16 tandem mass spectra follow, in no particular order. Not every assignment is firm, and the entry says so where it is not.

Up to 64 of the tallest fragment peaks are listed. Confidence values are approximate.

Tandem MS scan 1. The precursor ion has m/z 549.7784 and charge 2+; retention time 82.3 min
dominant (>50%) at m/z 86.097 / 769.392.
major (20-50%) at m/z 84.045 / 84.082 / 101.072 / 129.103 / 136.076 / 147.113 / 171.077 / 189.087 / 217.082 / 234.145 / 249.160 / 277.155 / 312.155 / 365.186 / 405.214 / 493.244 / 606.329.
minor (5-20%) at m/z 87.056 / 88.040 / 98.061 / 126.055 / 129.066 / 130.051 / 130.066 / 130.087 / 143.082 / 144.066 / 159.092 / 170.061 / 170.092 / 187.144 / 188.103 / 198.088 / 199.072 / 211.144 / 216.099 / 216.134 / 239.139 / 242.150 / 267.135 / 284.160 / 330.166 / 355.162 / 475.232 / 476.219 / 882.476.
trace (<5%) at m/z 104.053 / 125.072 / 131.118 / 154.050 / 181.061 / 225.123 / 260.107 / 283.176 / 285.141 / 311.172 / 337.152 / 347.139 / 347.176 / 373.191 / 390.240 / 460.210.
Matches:
1. N[+0.9840]TLYLQMSK (prob. 0.98)
Formula: C48H79N11O16S
Calculated monoisotopic mass: 1097.5427 Da
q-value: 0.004
Ions assigned: 147.11 = y1+; 234.15 = y2+; 365.19 = y3+; 493.24 = y4+; 606.33 = y5+; 769.39 = y6+; 882.48 = y7+; 217.08 = b2+; 330.17 = b3+; 129.10 = y1-H2O+; 130.09 = y1-NH3+; 216.13 = y2-H2O+; 347.18 = y3-H2O+; 475.23 = y4-H2O+; 476.22 = y4-NH3+; 199.07 = b2-H2O+; 312.16 = b3-H2O+; 88.04 = a1+; 189.09 = a2+; 242.15 = internal LQ; 249.16 = internal LY-CO; 260.11 = internal QM; 277.16 = internal LY; 347.14 = internal QMS; 373.19 = internal LQM; 390.24 = internal LYL; 405.21 = internal YLQ; 84.05 = immonium Q-NH3; 84.08 = immonium K-NH3; 86.10 = immonium L/I; 101.07 = immonium Q; 104.05 = immonium M; 136.08 = immonium Y

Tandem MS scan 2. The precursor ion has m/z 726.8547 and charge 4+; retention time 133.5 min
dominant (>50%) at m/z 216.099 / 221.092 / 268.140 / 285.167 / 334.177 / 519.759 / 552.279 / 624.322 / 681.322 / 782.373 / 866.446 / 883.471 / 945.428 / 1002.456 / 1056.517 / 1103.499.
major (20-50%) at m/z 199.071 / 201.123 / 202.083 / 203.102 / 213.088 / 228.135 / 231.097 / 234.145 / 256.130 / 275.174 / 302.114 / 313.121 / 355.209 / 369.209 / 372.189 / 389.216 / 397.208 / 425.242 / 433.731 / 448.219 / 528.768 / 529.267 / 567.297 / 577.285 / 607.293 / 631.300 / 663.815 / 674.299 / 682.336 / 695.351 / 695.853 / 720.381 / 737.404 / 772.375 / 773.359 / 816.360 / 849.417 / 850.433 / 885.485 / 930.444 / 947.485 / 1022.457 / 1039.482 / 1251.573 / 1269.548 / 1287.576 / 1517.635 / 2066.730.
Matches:
1. QRPGQGLEWIGNIYPSDSYTSYNQK as its M+3 isotope (prob. 0.90)
Formula: C129H189N35O42
Calculated monoisotopic mass: 2900.3729 Da
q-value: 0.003
Ions assigned: 275.17 = y2+; 389.22 = y3+; 552.28 = y4+; 285.17 = b2+; 567.30 = b5+; 624.32 = b6+; 737.40 = b7+; 369.21 = b7++; 866.45 = b8+; 433.73 = b8++; 372.19 = y3-NH3+; 1251.57 = y22-H2O++; 268.14 = b2-NH3+; 607.29 = b6-NH3+; 720.38 = b7-NH3+; 849.42 = b8-NH3+; 448.22 = internal GNIY

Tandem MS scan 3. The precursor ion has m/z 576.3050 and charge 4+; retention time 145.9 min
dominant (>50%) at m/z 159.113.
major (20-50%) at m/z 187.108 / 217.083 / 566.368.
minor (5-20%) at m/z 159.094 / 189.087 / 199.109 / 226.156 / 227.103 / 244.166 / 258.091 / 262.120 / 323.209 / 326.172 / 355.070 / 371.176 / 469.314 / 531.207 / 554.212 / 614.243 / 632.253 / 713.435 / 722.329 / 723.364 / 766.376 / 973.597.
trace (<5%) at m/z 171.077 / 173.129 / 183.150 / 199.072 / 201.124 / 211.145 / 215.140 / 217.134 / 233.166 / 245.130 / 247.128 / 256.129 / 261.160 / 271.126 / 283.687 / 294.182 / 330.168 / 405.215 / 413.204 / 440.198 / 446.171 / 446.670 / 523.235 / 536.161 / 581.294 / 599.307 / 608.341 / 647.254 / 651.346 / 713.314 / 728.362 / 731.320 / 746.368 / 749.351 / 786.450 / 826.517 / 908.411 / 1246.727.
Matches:
1. PC[+57.0215]IC[+57.0215]TVPEVSSVFIFPPKPK (prob. 0.99)
Formula: C107H168N24O28S2
Calculated monoisotopic mass: 2301.1901 Da
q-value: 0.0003
Ions assigned: 244.17 = y2+; 469.31 = y4+; 566.37 = y5+; 283.69 = y5++; 713.44 = y6+; 826.52 = y7+; 973.60 = y8+; 1246.73 = y11+; 786.45 = y14++; 258.09 = b2+; 371.18 = b3+; 531.21 = b4+; 632.25 = b5+; 731.32 = b6+; 226.16 = y2-H2O+; 614.24 = b5-H2O+; 713.31 = b6-H2O+; 323.21 = internal PPK; 326.17 = internal VPE; 413.20 = internal PEVS; 599.31 = internal PEVSSV

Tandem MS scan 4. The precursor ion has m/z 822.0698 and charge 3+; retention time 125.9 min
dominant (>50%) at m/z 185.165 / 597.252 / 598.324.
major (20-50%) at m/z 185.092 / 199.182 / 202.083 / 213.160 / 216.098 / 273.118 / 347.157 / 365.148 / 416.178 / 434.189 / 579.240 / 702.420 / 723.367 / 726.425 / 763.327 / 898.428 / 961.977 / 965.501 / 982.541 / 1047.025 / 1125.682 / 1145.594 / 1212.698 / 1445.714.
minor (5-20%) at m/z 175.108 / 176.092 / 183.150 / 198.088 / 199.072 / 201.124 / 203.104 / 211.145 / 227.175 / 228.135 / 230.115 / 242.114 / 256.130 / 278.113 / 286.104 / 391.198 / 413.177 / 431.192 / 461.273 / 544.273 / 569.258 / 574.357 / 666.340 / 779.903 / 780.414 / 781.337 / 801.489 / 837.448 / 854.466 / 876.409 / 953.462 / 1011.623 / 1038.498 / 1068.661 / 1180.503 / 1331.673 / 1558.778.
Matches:
1. ASQDINNYLNWYQQKPD[-18.0106]GTVK (prob. 0.25)
2. ASQDINNYLNWYQQKPDGT[-18.0106]VK (prob. 0.15)
3. other (prob. 0.60)
Ions assigned, assuming the first: 598.32 = y6+; 726.43 = y7+; 854.47 = y8+; 982.54 = y9+; 1145.59 = y10+; 1331.67 = y11+; 666.34 = y11++; 1445.71 = y12+; 723.37 = y12++; 1558.78 = y13+; 779.90 = y13++; 837.45 = y8-NH3+; 965.50 = y9-NH3+; 391.20 = internal NYL

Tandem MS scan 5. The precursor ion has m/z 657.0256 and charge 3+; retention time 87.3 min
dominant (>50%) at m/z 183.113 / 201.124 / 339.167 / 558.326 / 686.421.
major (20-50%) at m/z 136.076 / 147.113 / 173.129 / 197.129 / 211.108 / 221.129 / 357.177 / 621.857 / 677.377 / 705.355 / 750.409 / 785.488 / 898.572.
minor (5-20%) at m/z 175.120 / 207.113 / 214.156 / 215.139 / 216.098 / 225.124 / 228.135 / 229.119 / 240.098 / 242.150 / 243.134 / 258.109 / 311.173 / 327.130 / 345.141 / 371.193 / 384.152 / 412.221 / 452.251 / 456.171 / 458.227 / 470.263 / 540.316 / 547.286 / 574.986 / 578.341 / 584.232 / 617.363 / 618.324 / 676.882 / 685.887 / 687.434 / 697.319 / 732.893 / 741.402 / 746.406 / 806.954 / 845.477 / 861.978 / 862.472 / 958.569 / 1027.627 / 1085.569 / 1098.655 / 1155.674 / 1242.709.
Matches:
1. Q[+0.9840]VQLQ[+0.9840]QSGAELVKPGASVK (prob. 0.90)
2. Q[+0.9840]VQLQQ[+0.9840]SGAELVKPGASVK (prob. 0.05)
Formula: C85H145N23O30
Calculated monoisotopic mass: 1968.0528 Da
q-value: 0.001
Ions assigned, assuming the first: 147.11 = y1+; 558.33 = y6+; 686.42 = y7+; 785.49 = y8+; 898.57 = y9+; 1098.66 = y11+; 1155.67 = y12+; 578.34 = y12++; 1242.71 = y13+; 621.86 = y13++; 685.89 = y14++; 750.41 = y15++; 806.95 = y16++; 229.12 = b2+; 357.18 = b3+; 470.26 = b4+; 540.32 = y6-H2O+; 676.88 = y14-H2O++; 677.38 = y14-NH3++; 741.40 = y15-H2O++; 861.98 = y17-H2O++; 862.47 = y17-NH3++; 211.11 = b2-H2O+; 339.17 = b3-H2O+; 452.25 = b4-H2O+; 201.12 = a2+; 214.16 = internal QL-CO; 215.14 = internal LQ[+0.9840]-CO; 216.10 = internal QS; 228.14 = internal VQ; 242.15 = internal QL; 243.13 = internal LQ[+0.9840]; 258.11 = internal Q[+0.9840]Q; 327.13 = internal Q[+0.9840]QS-H2O; 345.14 = internal Q[+0.9840]QS; 371.19 = internal QLQ[+0.9840]; 412.22 = internal PGASV; 458.23 = internal LQ[+0.9840]QS

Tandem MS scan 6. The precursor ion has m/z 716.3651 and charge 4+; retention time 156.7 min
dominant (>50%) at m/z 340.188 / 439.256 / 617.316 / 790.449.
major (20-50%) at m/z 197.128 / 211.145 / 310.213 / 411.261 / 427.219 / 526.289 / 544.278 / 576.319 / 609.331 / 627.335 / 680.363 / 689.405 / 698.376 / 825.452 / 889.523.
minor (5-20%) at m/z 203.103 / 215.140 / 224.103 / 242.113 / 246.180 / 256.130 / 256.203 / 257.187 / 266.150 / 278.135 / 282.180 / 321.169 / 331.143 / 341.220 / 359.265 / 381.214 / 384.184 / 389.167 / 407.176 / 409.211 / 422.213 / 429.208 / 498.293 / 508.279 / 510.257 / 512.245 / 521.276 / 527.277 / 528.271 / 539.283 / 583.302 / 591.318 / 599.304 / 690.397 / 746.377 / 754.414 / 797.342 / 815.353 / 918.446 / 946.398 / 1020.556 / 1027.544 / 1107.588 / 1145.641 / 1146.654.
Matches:
1. TTPPSVYPLAPGSAAQTN[+0.9840]SMVTLGC[+57.0215]LVK as its M+1 isotope (prob. 0.55)
2. TTPPSVYPLAPGSAAQ[+0.9840]TNSMVTLGC[+57.0215]LVK as its M+1 isotope (prob. 0.20)
3. TTPPSVYPLAPGSAAQ[+0.9840]TN[+0.9840]SMVTLGC[+57.0215]LVK (prob. 0.15)
Ions assigned, assuming the first: 246.18 = y2+; 359.27 = y3+; 576.32 = y5+; 689.41 = y6+; 790.45 = y7+; 889.52 = y8+; 1020.56 = y9+; 1107.59 = y10+; 203.10 = b2+; 583.30 = b6+; 746.38 = b7+; 1027.54 = b10+

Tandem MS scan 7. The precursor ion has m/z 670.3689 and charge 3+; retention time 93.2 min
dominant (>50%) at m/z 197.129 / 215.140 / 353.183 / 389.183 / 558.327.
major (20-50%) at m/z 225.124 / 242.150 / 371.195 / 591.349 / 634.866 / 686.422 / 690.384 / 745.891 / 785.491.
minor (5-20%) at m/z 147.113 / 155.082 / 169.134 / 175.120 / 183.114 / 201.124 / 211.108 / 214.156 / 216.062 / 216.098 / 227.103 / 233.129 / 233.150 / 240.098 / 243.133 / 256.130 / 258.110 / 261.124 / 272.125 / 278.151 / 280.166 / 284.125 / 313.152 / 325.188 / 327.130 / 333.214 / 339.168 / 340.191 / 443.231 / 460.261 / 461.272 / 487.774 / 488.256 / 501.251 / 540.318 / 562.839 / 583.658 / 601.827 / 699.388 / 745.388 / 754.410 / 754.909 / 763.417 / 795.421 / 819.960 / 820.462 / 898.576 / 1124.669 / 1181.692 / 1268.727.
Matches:
1. Q[+0.9840]VQLQ[+0.9840]QPGTELVKPGASVK (prob. 0.45)
2. Q[+0.9840]VQLQQ[+0.9840]PGTELVKPGASVK (prob. 0.30)
3. QVQLQ[+0.9840]Q[+0.9840]PGTELVKPGASVK (prob. 0.05)
4. other (prob. 0.20)
Ions assigned, assuming the first: 147.11 = y1+; 333.21 = y3+; 461.27 = y5+; 558.33 = y6+; 686.42 = y7+; 785.49 = y8+; 898.58 = y9+; 540.32 = y6-H2O+; 211.11 = b2-H2O+; 339.17 = b3-H2O+; 201.12 = a2+; 216.10 = internal GAS; 256.13 = internal PGT; 313.15 = internal PGAS; 371.20 = internal QLQ[+0.9840]

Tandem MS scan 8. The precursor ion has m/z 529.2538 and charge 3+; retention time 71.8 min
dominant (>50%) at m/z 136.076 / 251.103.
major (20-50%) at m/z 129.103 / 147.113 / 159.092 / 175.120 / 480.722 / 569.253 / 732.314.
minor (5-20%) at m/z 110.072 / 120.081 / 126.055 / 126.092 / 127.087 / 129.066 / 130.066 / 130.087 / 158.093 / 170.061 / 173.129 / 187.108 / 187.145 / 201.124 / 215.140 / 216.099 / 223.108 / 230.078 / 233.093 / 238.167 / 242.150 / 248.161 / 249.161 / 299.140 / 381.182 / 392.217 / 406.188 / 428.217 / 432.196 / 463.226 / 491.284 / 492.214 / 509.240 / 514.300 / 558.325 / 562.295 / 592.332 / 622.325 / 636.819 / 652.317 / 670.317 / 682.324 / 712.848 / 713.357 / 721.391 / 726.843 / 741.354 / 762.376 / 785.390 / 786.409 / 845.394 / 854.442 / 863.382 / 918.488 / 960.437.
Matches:
1. VRSED[-18.0106]TALYYC[+57.0215]AR (prob. 0.30)
2. VRS[-18.0106]EDTALYYC[+57.0215]AR (prob. 0.25)
3. VRSEDT[-18.0106]ALYYC[+57.0215]AR (prob. 0.15)
4. VRSE[-18.0106]DTALYYC[+57.0215]AR (prob. 0.15)
5. other (prob. 0.15)
Ions assigned, assuming the first: 175.12 = y1+; 406.19 = y3+; 569.25 = y4+; 732.31 = y5+; 845.39 = y6+; 509.24 = y8++; 670.32 = b6+; 741.35 = b7+; 854.44 = b8+; 158.09 = y1-NH3+; 238.17 = b2-H2O+; 713.36 = a7+; 136.08 = immonium Y

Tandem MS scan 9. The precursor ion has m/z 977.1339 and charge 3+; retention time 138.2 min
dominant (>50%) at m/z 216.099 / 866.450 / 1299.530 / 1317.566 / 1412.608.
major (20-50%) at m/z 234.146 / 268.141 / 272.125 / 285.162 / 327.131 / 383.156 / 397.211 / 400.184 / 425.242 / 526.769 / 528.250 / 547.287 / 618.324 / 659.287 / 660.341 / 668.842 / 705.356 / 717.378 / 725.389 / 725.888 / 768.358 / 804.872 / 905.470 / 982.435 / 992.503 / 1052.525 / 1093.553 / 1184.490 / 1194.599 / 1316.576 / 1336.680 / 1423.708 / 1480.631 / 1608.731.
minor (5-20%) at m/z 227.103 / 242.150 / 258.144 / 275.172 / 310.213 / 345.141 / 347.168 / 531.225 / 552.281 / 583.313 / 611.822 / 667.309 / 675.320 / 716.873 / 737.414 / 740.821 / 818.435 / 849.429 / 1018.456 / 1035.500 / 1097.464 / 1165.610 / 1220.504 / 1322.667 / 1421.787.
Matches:
1. QRPGQGLEWIGNIYPSDSYTN[+0.9840]YNQK (prob. 0.95)
Formula: C130H189N35O43
Calculated monoisotopic mass: 2928.3679 Da
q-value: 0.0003
Ions assigned: 275.17 = y2+; 552.28 = y4+; 667.31 = y5+; 768.36 = y6+; 1018.46 = y8+; 1220.50 = y10+; 1317.57 = y11+; 659.29 = y11++; 1480.63 = y12+; 740.82 = y12++; 737.41 = b7+; 866.45 = b8+; 1052.53 = b9+; 526.77 = b9++; 1165.61 = b10+; 583.31 = b10++; 611.82 = b11++; 1336.68 = b12+; 668.84 = b12++; 725.39 = b13++; 258.14 = y2-NH3+; 268.14 = b2-NH3+; 849.43 = b8-NH3+; 1035.50 = b9-NH3+; 660.34 = b12-NH3++; 716.87 = b13-NH3++; 717.38 = b13-NH3++ isotope; 725.89 = b13++ isotope

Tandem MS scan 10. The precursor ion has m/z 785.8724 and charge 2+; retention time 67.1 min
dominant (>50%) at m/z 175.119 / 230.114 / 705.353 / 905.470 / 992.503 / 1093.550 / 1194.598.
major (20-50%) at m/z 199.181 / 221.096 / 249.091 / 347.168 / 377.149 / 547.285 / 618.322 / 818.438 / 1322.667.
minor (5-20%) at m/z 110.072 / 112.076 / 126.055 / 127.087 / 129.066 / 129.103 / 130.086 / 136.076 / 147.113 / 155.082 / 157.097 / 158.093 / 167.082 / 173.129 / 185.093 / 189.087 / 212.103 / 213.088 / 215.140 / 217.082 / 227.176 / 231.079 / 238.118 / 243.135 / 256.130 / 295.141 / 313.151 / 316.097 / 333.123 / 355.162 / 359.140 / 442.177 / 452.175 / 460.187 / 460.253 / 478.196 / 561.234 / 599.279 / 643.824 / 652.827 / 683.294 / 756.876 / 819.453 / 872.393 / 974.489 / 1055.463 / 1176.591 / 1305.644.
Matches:
1. M[+15.9949]TQTTSSLSASLGDR (prob. 0.99)
Formula: C61H107N19O27S
Calculated monoisotopic mass: 1569.7305 Da
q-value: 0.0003
Ions assigned: 175.12 = y1+; 347.17 = y3+; 460.25 = y4+; 547.29 = y5+; 618.32 = y6+; 705.35 = y7+; 818.44 = y8+; 905.47 = y9+; 992.50 = y10+; 1093.55 = y11+; 1194.60 = y12+; 1322.67 = y13+; 249.09 = b2+; 377.15 = b3+; 478.20 = b4+; 158.09 = y1-NH3+; 974.49 = y10-H2O+; 1176.59 = y12-H2O+; 652.83 = y13-H2O++; 185.09 = b2-CH4SO+; 231.08 = b2-H2O+; 313.15 = b3-CH4SO+; 359.14 = b3-H2O+; 460.19 = b4-H2O+; 561.23 = b5-H2O+; 221.10 = a2+; 189.09 = internal TS; 212.10 = internal TQ-H2O; 230.11 = internal TQ

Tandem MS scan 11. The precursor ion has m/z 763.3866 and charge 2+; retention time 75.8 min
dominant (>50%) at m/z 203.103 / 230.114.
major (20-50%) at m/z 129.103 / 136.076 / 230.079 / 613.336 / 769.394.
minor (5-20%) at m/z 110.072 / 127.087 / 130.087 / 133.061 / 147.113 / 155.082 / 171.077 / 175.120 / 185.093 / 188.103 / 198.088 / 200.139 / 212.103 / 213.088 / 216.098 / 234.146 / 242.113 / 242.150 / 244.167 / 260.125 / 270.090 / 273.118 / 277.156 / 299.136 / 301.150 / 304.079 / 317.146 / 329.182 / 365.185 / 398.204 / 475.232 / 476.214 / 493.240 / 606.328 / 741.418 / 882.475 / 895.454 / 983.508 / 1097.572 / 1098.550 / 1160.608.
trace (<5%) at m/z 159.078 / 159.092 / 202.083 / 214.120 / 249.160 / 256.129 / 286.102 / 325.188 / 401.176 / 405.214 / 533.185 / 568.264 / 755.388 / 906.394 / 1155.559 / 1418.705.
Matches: no reliable match

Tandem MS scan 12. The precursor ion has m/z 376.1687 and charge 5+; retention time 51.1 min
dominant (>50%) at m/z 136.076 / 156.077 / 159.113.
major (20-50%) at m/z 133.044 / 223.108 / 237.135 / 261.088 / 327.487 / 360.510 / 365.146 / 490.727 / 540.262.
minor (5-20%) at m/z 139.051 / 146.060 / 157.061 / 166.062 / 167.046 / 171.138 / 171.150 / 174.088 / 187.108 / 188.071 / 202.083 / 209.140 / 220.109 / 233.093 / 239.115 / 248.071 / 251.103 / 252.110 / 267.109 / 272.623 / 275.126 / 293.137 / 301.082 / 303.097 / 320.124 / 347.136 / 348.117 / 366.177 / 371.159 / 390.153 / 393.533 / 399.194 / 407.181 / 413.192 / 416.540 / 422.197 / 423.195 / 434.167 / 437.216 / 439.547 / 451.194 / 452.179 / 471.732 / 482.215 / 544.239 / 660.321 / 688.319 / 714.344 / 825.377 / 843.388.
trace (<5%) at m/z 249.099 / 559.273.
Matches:
1. NSYSC[+57.0215]SVVHEGLHNHH (prob. 0.99)
Formula: C78H113N27O26S
Calculated monoisotopic mass: 1875.8071 Da
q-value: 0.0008
Ions assigned: 156.08 = y1+; 293.14 = y2+; 407.18 = y3+; 544.24 = y4+; 272.62 = y4++; 714.34 = y6+; 843.39 = y7+; 422.20 = y7++; 490.73 = y8++; 327.49 = y8+++; 540.26 = y9++; 360.51 = y9+++; 393.53 = y10+++; 202.08 = b2+; 365.15 = b3+; 452.18 = b4+; 275.13 = y2-H2O+; 390.15 = y3-NH3+; 825.38 = y7-H2O+; 413.19 = y7-H2O++; 482.22 = y8-NH3++; 347.14 = b3-H2O+; 348.12 = b3-NH3+; 434.17 = b4-H2O+; 174.09 = a2+; 159.11 = internal SV-CO; 187.11 = internal SV; 209.14 = internal VH-CO; 223.11 = internal SY-CO; 233.09 = internal SY-H2O; 237.14 = internal VH; 239.12 = internal HE-CO; 248.07 = internal SC[+57.0215]; 249.10 = internal HE-H2O; 251.10 = internal SY; 252.11 = internal HN; 267.11 = internal HE; 366.18 = internal VHE; 437.22 = internal HEGL; 133.04 = immonium C(cam); 136.08 = immonium Y

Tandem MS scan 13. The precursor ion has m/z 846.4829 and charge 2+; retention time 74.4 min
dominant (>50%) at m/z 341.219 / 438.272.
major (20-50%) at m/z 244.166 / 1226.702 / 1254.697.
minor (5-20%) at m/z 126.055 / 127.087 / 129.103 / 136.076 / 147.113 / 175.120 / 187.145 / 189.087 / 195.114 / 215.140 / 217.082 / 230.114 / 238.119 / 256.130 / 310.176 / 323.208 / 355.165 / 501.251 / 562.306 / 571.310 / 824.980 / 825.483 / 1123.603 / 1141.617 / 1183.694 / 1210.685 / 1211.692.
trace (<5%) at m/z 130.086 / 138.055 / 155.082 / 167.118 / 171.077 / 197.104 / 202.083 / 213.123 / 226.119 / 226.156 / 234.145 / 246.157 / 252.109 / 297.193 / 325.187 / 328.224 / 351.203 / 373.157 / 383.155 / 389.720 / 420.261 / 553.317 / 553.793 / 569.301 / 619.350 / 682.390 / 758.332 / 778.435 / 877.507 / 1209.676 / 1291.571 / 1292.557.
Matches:
1. GRPK[+43.0058]APQVYTIPPPK (prob. 0.90)
Formula: C78H126N22O20
Calculated monoisotopic mass: 1690.9519 Da
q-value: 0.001
Ions assigned: 147.11 = y1+; 244.17 = y2+; 341.22 = y3+; 438.27 = y4+; 1210.69 = y11+; 553.32 = b5+; 778.44 = b7+; 389.72 = b7++; 877.51 = b8+; 1141.62 = b10+; 571.31 = b10++; 1254.70 = b11+; 129.10 = y1-H2O+; 130.09 = y1-NH3+; 226.16 = y2-H2O+; 323.21 = y3-H2O+; 420.26 = y4-H2O+; 682.39 = y12-H2O++; 197.10 = b2-NH3+; 1123.60 = b10-H2O+; 562.31 = b10-H2O++; 1226.70 = a11+; 167.12 = internal PP-CO; 187.15 = internal TI-CO; 195.11 = internal PP; 215.14 = internal TI; 226.12 = internal PQ; 325.19 = internal PQV; 136.08 = immonium Y

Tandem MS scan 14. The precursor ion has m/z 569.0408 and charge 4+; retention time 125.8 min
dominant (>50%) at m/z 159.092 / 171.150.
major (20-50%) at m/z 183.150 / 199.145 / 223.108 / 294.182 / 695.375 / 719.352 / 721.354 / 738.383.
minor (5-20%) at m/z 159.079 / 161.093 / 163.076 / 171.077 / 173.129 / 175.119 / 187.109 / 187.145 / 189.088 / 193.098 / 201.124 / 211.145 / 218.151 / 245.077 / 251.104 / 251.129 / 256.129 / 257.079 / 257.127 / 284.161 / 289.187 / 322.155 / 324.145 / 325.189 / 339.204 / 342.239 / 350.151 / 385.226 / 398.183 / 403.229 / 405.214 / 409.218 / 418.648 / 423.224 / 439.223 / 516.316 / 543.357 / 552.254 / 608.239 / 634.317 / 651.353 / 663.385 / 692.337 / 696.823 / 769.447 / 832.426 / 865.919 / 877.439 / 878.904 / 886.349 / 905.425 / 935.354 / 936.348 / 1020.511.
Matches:
1. VVSTLHIQHQDWMSGKEFK as its M+3 isotope (prob. 0.80)
2. other (prob. 0.20)
Ions assigned: 294.18 = y2+; 423.22 = y3+; 695.38 = y6+; 696.82 = y11++; 199.15 = b2+; 405.21 = y3-H2O+; 171.15 = a2+; 159.09 = immonium W

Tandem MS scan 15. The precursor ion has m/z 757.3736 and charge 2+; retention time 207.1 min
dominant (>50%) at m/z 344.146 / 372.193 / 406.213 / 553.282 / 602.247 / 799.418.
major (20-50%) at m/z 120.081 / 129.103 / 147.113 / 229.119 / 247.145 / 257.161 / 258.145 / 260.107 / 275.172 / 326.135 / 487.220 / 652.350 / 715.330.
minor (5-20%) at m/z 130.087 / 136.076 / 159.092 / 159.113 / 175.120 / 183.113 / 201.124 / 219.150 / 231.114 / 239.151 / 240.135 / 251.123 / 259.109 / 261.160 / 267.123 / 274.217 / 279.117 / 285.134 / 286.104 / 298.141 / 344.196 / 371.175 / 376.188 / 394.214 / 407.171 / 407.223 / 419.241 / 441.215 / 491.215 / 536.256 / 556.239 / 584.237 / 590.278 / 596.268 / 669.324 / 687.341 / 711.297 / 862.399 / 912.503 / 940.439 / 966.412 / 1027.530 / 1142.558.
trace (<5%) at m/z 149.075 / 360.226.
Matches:
1. [-18.0106]-EFLDDLFVFMQK (prob. 0.75)
2. other (prob. 0.25)
Ions assigned: 147.11 = y1+; 275.17 = y2+; 406.21 = y3+; 553.28 = y4+; 652.35 = y5+; 799.42 = y6+; 912.50 = y7+; 1027.53 = y8+; 1142.56 = y9+; 259.11 = b2+; 372.19 = b3+; 487.22 = b4+; 602.25 = b5+; 715.33 = b6+; 862.40 = b7+; 129.10 = y1-H2O+; 130.09 = y1-NH3+; 257.16 = y2-H2O+; 258.15 = y2-NH3+; 536.26 = y4-NH3+; 584.24 = b5-H2O+; 231.11 = a2+; 344.20 = a3+; 687.34 = a6+; 201.12 = internal LD-CO; 219.15 = internal FV-CO; 229.12 = internal LD; 247.15 = internal FV; 251.12 = internal FM-CO; 260.11 = internal MQ; 261.16 = internal FL; 279.12 = internal FM; 344.15 = internal LDD; 360.23 = internal LFV; 376.19 = internal FLD; 394.21 = internal FVF; 491.22 = internal FLDD; 120.08 = immonium F

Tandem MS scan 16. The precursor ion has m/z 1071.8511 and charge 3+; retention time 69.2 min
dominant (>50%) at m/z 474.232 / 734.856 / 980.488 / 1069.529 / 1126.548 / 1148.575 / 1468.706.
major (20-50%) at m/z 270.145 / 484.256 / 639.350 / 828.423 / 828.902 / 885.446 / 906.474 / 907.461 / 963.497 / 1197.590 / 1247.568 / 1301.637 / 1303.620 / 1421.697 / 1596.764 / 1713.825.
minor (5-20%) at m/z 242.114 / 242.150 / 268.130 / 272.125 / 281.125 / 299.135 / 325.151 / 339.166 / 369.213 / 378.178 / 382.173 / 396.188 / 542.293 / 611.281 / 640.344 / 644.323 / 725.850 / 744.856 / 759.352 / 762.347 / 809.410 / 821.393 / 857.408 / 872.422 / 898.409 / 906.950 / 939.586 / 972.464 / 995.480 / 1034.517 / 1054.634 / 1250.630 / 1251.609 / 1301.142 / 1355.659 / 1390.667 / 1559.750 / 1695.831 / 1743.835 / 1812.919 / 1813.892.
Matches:
1. GPSGPP[+15.9949]GPDGNKGEP[+15.9949]GVVGAVGTAGPSGPSGLP[+15.9949]GER (prob. 0.35)
2. other (prob. 0.65)
Ions assigned: 474.23 = y4+; 828.42 = y8+; 885.45 = y9+; 1069.53 = y11+; 1126.55 = y12+; 1197.59 = y13+; 1355.66 = y15+; 242.11 = b3+; 299.14 = b4+; 396.19 = b5+; 281.13 = b4-H2O+; 378.18 = b5-H2O+; 268.13 = internal GPP[+15.9949]; 270.15 = internal P[+15.9949]GV; 325.15 = internal GPP[+15.9949]G; 339.17 = internal PSGP; 369.21 = internal P[+15.9949]GVV

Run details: The protease here was trypsin. Mass spectrometer: Q Exactive HF. Fragmentation method: HCD.